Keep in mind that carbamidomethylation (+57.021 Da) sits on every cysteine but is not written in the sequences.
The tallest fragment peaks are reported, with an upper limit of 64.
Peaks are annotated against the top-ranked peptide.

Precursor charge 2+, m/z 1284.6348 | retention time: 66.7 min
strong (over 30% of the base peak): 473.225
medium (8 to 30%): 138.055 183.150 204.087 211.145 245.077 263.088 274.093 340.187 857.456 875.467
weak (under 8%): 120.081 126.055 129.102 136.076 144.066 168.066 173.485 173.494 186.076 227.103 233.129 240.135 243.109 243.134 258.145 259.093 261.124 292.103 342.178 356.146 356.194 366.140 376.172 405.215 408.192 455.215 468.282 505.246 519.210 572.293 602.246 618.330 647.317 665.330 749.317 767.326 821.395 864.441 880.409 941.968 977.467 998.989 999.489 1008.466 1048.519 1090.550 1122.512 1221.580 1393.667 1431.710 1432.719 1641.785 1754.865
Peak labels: 263.088 [y2 +ED]; 376.172 [y3 +L]; 473.225 [y4 +P]; 572.293 [y5 +V]; 258.145 [b2 +EK]; 665.330 [b5 +PYF]; 875.467 [b7 +PI]; 1393.667 [b11]; 1641.785 [b13 +TF]; 821.395 [b13^2+]; 1754.865 [b14 +I]; 941.968 [b15^2+ +Q]; 998.989 [b16^2+ +N]; 1048.519 [b17^2+ +V]; 245.077 [y2-H2O]; 455.215 [y4-H2O]; 240.135 [b2-H2O]; 647.317 [b5-H2O]; 857.456 [b7-H2O]; 183.150 [internal-PI-CO]; 211.145 [internal-PI]; 227.103 [internal-PE]; 233.129 [internal-PY-CO]; 243.109 [internal-QN]; 243.134 [internal-LE]; 259.093 [internal-EE]; 261.124 [internal-PY]; 340.187 [internal-IPE]; 342.178 [internal-QNV]; 356.146 [internal-PEE]; 356.194 [internal-IQN]; 408.192 [internal-PYF]; 505.246 [internal-PYFP]; 519.210 [internal-PEEY]; 618.330 [internal-PYFPI]; 767.326 [internal-PEEYTF]; 120.081 [immonium F]; 136.076 [immonium Y]; 999.489 [b16^2+ M+1]
Candidate peptides:
1. EKPYFPIPEEYTFIQNVPLED - 0.99
PTMs: none
Precursor mass error: +3.1 ppm
Bonds covered: 11 of 20
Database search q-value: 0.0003
Organism: Homo sapiens
Neutral mass: 2567.255 Da
Termini: one end was not made by the enzyme
Residues the ladder does not order: E1-K2, P3-F5, P6-I7, P8-Y11, T12-F13, E20-D21

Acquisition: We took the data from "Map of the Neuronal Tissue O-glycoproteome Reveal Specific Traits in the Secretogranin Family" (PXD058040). The sample derives from Homo sapiens. Recorded for this sample: strain: SH-SY5Y; material: conditioned culture medium (secretome); genotype: wild type; medium: serum-free RPMI. The protease here was trypsin. Fragmentation was carried out by HCD, with Orbitrap Fusion as the instrument.